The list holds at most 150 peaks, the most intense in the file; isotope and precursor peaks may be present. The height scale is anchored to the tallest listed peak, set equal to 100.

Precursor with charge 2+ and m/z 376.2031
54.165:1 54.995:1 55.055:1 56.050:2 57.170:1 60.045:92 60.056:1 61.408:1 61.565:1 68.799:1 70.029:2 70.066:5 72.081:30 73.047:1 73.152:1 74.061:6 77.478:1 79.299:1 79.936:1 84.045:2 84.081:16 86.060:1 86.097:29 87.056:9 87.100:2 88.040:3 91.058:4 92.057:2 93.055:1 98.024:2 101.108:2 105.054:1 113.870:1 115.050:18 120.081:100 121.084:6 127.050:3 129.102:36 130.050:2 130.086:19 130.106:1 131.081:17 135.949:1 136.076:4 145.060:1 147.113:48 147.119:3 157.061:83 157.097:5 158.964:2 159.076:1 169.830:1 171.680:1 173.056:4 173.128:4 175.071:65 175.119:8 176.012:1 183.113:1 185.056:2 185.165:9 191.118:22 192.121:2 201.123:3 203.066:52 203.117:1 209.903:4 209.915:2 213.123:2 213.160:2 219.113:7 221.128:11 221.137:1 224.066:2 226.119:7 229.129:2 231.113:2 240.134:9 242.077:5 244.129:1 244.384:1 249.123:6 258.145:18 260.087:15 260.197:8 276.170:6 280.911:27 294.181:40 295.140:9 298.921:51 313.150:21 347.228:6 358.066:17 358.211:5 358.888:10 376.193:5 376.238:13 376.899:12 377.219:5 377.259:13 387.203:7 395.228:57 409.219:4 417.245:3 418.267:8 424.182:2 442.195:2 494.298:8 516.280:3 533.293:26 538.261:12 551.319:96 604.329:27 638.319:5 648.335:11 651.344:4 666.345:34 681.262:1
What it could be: {"FADASIK": "confident, 99%"}
Modifications: none
Chemical formula: C34H54N8O11
Calculated mass: 750.3912 Da
Share of listed intensity explained: 34%
Backbone bonds with an ion: 6 of 6
Organism: Nitrososphaera viennensis
Peak labels: 60.045 is S immonium, 84.081 is K-NH3 immonium, 86.097 is L/I immonium, 87.100 is L/I immonium iso1, 88.040 is D immonium, 101.108 is K immonium, 120.081 is F immonium, 121.084 is F immonium iso1, 129.102 is y1-H2O, 130.086 is y1-NH3, 130.106 is y1-H2O iso1, 147.113 is y1, 191.118 is a2, 192.121 is a2 iso1, 201.123 is y4-NH3²⁺, 219.113 is b2, 258.145 is y5-H2O²⁺, 260.197 is y2, 347.228 is y3, 418.267 is y4, 533.293 is y5, 604.329 is y6

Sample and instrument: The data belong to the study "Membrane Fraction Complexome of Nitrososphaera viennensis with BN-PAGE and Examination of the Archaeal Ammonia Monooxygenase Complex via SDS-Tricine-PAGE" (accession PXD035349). Sampled organism(s): Nitrososphaera viennensis EN76. Sample details: strain: EN76; material: membrane fraction; medium: freshwater medium with ammonium chloride and pyruvate; setting: continuous bioreactor culture; extract: n-dodecyl-beta-D-maltoside solubilised membrane proteins, gel bands. The digest was prepared with trypsin. The experiment used Q Exactive HF as its mass spectrometer. Multiply charged fragments may be listed at their singly charged m/z, since the data were charge-deconvoluted.